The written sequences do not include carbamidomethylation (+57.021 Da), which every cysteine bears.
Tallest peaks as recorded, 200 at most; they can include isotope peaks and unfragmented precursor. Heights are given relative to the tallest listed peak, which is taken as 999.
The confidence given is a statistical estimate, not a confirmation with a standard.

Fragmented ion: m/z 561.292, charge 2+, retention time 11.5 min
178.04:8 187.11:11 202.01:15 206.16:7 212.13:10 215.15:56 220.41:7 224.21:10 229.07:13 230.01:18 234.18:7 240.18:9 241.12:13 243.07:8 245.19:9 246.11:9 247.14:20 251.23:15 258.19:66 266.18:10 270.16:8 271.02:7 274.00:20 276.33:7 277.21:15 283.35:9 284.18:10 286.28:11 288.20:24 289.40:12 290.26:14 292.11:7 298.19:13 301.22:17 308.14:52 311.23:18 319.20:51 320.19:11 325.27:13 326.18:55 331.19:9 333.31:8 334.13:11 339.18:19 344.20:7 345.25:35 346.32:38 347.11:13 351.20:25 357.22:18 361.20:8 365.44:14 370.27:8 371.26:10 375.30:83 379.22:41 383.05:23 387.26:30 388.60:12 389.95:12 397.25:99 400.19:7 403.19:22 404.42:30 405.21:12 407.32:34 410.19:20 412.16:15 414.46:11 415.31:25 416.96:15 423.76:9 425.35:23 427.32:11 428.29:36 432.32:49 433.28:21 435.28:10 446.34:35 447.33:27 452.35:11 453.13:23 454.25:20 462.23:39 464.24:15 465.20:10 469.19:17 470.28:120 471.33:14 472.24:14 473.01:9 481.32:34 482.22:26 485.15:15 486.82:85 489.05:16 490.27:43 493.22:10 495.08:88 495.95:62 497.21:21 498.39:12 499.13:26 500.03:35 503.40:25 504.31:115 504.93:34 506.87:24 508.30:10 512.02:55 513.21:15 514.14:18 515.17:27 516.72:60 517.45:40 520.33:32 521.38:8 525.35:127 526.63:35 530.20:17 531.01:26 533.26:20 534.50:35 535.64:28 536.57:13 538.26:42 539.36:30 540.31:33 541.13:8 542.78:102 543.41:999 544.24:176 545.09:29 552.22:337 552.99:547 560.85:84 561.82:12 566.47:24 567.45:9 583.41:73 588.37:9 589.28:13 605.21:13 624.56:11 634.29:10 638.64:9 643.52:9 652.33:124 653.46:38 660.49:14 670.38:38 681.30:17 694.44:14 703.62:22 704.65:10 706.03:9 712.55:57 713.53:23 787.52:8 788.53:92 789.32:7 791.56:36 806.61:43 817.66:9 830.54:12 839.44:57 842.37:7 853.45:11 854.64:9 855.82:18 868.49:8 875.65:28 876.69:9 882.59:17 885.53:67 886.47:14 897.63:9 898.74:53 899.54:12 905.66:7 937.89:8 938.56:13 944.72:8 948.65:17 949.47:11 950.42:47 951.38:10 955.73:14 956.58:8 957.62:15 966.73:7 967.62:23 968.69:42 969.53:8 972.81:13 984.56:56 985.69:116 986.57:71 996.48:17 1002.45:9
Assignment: K[+8.0142]SGEEIK[+8.0142]SNN - 99%
Mods: a heavy SILAC label on K1 and a heavy SILAC label on K7 | Formula: C32[13C]12H76N10[15N]4O19 | Explained intensity: 16% | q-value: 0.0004 | Taxon: Staphylococcus aureus | Stretches of unproven order: S2-E4
Fragment ions: 552.22 p-H2O++, 652.33 b6, 470.28 y4, 985.69 y9, 788.53 b7, 583.41 y5, 986.57 y9 13C, 712.55 y6, 653.46 b6 13C, 875.65 b8, 967.62 y9-H2O, 713.53 y6 13C, 247.14 y2, 410.19 b4, 471.33 y4 13C, 876.69 b8 13C

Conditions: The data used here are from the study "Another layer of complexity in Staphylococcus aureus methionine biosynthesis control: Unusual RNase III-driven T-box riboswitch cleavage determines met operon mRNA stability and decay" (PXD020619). organism=Staphylococcus aureus subsp. aureus str. Newman. Protease: trypsin. Ions fragmented via CID. Fragments were measured at unit resolution, so match them within 0.5 m/z.